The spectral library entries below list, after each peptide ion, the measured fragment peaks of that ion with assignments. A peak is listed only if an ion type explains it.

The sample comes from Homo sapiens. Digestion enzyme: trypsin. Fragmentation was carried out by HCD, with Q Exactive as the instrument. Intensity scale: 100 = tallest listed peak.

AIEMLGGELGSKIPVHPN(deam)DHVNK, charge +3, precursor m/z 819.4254
pk 110.071 19 = immonium H
pk 129.102 28 = y1-H2O
pk 157.133 92 = a2
pk 185.128 73 = b2
pk 228.134 10 = internal LGG
pk 233.096 9 = internal EM-CO
pk 243.133 9 = internal IE
pk 261.090 16 = internal EM
pk 261.155 28 = y2
pk 314.170 95 = b3
pk 357.176 71 = internal LGGE
pk 386.239 11 = internal LGSK
pk 445.211 42 = b4
pk 481.226 9 = y8²⁺
pk 497.282 29 = y4
pk 579.287 10 = y10²⁺
pk 612.309 14 = y5
pk 771.903 14 = y14²⁺
pk 806.373 10 = y7-H2O
pk 824.387 70 = y7
pk 828.444 12 = y15²⁺
pk 921.476 18 = y17²⁺
pk 940.981 13 = y18-H2O²⁺
pk 949.987 86 = y18²⁺
pk 961.447 21 = y8
pk 1006.529 38 = y19²⁺
pk 1072.047 23 = y20²⁺
pk 1127.566 9 = y21-H2O²⁺
pk 1136.570 27 = y21²⁺
pk 1139.559 11 = y10-H2O
pk 1140.553 11 = y10-H2O 13C
pk 1157.567 100 = y10
pk 1270.655 15 = y11
Confidence: 98%